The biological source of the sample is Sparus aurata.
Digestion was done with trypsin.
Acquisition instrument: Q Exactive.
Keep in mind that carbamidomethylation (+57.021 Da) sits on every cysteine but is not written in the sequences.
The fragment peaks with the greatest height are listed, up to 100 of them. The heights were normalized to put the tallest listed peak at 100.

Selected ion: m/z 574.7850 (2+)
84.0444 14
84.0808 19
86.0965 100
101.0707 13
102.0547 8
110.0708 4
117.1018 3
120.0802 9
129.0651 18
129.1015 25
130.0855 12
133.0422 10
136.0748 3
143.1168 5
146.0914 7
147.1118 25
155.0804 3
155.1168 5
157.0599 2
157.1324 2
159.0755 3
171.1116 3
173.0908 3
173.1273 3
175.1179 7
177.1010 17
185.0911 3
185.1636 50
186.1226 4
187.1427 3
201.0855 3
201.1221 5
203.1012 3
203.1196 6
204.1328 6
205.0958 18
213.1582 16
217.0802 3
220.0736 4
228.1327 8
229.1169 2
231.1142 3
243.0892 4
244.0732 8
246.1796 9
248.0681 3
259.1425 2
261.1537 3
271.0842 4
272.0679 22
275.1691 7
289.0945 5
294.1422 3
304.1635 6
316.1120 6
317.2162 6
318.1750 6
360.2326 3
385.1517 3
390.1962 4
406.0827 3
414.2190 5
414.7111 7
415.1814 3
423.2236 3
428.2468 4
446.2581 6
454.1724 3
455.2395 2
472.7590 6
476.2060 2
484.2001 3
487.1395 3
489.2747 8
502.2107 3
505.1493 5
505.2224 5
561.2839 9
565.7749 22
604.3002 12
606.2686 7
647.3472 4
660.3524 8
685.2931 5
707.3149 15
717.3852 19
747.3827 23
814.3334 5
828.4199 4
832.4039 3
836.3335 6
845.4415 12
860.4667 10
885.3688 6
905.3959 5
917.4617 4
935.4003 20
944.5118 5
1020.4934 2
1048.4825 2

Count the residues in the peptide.
Residue count: 10.

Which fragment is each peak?
y1 +K = 147.1118, y2 +V = 246.1796, y3 +A = 317.2162, y4 +E = 446.2581, y5 +D = 561.2839, y6 +V = 660.3524, y7 +S = 747.3827, y8 +L = 860.4667, y9 +C = 1020.4934, b2 +QC = 289.0945, y1-H2O = 129.1015, y1-NH3 = 130.0855, y4-H2O = 428.2468, b2-H2O = 271.0842, b2-NH3 = 272.0679, b3-NH3 = 385.1517, b6-H2O = 685.2931, b7-H2O = 814.3334, b8-H2O = 885.3688, a1 = 101.0707, parent-H2O²⁺ = 565.7749, internal DEA = 316.1120, internal VDEA = 415.1814, imm. E-H2O = 84.0444, imm. K-NH3 = 84.0808, imm. L/I = 86.0965, imm. E = 102.0547, imm. C(cam) = 133.0422

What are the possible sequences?
QCLSVDEAVK
Certainty: firm
Could also be: none found

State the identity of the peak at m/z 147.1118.
The ion y1 accounts for m/z 147.1118: the last residue (K), charge 1+.

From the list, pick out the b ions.
b2.

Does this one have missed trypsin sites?
No missed cleavages.

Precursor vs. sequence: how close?
Error +1.0 ppm vs. calculated m/z 574.7844.